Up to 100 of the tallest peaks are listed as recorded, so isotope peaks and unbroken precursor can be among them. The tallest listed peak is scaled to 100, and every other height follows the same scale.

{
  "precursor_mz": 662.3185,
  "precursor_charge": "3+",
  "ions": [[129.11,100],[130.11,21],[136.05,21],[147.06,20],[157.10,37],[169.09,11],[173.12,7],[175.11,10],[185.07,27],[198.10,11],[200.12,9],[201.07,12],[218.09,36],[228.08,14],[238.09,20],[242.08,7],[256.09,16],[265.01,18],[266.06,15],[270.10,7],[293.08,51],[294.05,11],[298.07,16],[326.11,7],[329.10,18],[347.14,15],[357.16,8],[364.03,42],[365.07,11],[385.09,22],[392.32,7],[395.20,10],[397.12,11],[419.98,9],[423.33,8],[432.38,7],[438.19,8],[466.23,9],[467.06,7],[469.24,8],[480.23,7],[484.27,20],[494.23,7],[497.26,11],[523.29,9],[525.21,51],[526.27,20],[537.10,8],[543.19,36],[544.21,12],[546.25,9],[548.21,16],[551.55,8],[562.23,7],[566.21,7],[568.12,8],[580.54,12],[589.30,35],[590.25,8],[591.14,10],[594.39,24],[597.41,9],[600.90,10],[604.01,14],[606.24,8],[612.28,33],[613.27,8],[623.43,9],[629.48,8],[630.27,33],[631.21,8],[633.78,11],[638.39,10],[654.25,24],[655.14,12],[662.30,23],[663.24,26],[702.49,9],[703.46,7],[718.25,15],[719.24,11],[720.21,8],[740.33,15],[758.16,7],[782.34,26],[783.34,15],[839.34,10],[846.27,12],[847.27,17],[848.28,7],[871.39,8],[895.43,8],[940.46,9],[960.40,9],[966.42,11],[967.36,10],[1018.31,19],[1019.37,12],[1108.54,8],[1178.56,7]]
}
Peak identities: 147.06 y1, 218.09 y2, 347.14 y3, 543.19 y5, 630.27 y6, 604.01 y11++, 185.07 b2, 256.09 b3, 385.09 b4, 484.27 b5, 612.28 b6, 129.11 y1-H2O, 200.12 y2-H2O, 201.07 y2-NH3, 329.10 y3-H2O, 525.21 y5-H2O, 1108.54 y11-H3PO4, 638.39 y12-H3PO4++, 702.49 y13-H3PO4++, 238.09 b3-H2O, 629.48 b12-H3PO4++, 871.39 b17-H3PO4++, 157.10 a2, 228.08 a3, 357.16 a4, 940.46 y9-H3PO4 or y17-H2O++, 544.21 y5 M+1, 631.21 y6 M+1
Best candidate: SPAEVKS(ph)PAT(ph)VKSPVEAK
Conf.: likely
Competing matches: SPAEVKS(ph)PATVKS(ph)PVEAK, unlikely
Neutral mass: 1983.934 Da

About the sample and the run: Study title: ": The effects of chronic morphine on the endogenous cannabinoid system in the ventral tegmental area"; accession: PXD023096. Organism: Rattus norvegicus. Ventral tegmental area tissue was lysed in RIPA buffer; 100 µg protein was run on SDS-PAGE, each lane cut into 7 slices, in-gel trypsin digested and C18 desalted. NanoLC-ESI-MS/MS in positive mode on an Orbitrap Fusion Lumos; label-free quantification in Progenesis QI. Recorded for this sample: strain: Sprague Dawley; material: ventral tegmental area tissue; extract: RIPA lysate, SDS-PAGE in-gel trypsin digest. Spectra were acquired on Orbitrap Fusion Lumos. Fragment m/z values are accurate only to about 0.5.